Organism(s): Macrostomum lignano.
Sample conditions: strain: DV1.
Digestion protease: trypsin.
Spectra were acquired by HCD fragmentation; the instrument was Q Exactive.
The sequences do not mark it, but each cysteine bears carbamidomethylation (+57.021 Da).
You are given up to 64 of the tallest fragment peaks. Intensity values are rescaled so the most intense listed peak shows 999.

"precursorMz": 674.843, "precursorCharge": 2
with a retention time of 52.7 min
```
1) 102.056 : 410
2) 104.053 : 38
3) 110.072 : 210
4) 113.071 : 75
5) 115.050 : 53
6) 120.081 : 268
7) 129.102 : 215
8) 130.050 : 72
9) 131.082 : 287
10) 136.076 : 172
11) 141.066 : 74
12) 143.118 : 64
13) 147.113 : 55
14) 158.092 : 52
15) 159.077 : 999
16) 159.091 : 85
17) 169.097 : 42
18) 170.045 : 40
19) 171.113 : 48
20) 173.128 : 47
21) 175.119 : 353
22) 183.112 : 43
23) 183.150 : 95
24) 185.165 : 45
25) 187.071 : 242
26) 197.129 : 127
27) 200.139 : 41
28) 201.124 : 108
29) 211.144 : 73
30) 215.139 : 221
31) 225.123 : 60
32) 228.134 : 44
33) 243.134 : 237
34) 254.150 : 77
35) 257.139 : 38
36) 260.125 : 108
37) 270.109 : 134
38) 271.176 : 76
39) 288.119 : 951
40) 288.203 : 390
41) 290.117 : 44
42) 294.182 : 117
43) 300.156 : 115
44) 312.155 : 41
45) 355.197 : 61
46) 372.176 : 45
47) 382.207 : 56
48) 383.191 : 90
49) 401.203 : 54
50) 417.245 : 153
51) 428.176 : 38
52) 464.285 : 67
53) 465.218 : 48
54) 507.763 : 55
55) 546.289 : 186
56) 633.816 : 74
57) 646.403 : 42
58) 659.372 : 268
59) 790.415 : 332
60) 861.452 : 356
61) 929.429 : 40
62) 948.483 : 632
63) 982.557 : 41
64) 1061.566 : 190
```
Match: TGELSAMLEELR
Probability correct: 0.99
Next best: -
Mods: none
Molecular formula: C56H97N15O21S
Theoretical neutral mass: 1347.6704 Da
Intensity explained: 74%
Bond coverage: 10 of 11
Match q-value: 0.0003
Precursor neutral mass: 1347.671 Da
Peak assignments: 102.056 [immonium E], 104.053 [immonium M], 131.082 [a2], 141.066 [b2-18], 158.092 [y1-17], 159.077 [b2], 173.128 [int LS-28], 175.119 [y1], 183.112 [int LS-18], 187.071 [int GE], 201.124 [int LS], 215.139 [int EL-28], 225.123 [int EL-18], 243.134 [int EL], 260.125 [a3], 270.109 [b3-18], 271.176 [y2-17], 288.119 [b3], 288.203 [y2], 290.117 [int SAM], 300.156 [int GEL], 372.176 [int LEE], 383.191 [b4-18], 401.203 [b4], 417.245 [y3], 546.289 [y4], 659.372 [y5], 790.415 [y6], 861.452 [y7], 948.483 [y8], 1061.566 [y9]